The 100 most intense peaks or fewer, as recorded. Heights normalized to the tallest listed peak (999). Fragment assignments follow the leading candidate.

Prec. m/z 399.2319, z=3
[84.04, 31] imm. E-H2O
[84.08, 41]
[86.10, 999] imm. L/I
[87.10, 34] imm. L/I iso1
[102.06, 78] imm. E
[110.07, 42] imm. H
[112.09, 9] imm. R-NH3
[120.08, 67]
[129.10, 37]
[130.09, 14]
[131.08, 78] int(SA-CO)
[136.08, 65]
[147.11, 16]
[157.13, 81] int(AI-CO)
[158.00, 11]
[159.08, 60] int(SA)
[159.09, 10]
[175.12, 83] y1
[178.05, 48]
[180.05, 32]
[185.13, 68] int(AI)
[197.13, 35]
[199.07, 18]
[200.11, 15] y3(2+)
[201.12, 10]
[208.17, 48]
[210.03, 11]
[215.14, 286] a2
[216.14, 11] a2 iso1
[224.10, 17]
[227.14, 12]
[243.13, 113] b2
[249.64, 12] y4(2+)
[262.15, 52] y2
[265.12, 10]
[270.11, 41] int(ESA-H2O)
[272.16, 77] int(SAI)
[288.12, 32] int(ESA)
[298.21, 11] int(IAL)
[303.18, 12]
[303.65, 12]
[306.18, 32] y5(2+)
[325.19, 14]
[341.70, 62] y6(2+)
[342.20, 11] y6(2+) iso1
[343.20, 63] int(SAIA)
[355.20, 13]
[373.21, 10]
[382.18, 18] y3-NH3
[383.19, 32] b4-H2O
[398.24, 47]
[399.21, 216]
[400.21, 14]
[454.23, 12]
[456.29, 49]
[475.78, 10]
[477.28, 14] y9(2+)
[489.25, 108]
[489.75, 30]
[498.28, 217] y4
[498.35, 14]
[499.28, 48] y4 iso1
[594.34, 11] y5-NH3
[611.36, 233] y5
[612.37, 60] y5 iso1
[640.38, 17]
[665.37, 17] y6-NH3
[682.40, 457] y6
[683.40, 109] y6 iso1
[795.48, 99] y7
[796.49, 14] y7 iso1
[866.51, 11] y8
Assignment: LESAIALVHSR [0.99]
Modified residues: none | Formula: C52H90N16O16 | Theoretical neutral mass: 1194.6721 Da | Precursor error: +1.5 ppm | Share of listed intensity explained: 78% | Backbone bonds with an ion: 9 of 10 | Precursor neutral mass: 1194.674 Da | Residues whose order the peaks leave open: L1-E2

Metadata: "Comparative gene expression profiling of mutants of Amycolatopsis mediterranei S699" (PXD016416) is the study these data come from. Taxon: Amycolatopsis mediterranei S699. Proteins were digested with trypsin. MS used: Q Exactive.